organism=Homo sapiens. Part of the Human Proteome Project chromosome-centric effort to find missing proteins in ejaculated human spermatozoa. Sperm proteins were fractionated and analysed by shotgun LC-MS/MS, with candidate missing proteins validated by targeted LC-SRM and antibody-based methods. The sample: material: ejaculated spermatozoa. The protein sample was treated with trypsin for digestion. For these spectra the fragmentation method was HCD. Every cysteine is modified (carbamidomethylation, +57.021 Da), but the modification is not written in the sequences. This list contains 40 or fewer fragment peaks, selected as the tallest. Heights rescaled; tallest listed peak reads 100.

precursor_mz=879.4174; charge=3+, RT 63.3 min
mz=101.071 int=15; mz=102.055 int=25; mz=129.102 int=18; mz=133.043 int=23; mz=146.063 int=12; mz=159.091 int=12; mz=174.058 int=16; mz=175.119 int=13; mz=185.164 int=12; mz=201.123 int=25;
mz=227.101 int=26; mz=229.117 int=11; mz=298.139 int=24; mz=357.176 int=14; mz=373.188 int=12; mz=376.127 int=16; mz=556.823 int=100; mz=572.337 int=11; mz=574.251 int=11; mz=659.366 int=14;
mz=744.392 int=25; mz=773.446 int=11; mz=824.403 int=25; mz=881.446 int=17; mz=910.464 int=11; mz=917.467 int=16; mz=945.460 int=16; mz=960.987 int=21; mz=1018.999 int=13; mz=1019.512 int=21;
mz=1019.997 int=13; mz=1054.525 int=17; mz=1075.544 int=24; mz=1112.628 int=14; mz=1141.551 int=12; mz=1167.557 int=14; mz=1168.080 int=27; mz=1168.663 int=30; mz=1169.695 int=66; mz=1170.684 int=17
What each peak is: 175.119 [y1 +R]; 1112.628 [y9]; 556.823 [y9^2]; 744.392 [y12^2 +PYD]; 824.403 [y13^2 +C]; 945.460 [y15^2 +EI]; 1018.999 [y16^2 +F]; 1054.525 [y17^2 +A]; 1167.557 [y19^2 +PE]; 174.058 [b1 +[Acetyl]-M]; 146.063 [a1]; 298.139 [PEA internal]; 102.055 [immonium E]; 133.043 [immonium C(cam)]
Top candidate: [Acetyl]-MEPEAFEICPYDPHHRIPLSR - 90%
Modifications: acetylation on the N-terminus; Chemical formula: C117H174N32O34S2; Calculated monoisotopic mass: 2635.2312 Da; Explained intensity: 41%; Source protein: Gametocyte-specific factor 1-like (GTSF1L, Q9H1H1); Position in protein: 1-21; Taxon: Homo sapiens; Observed mass: 2635.230 Da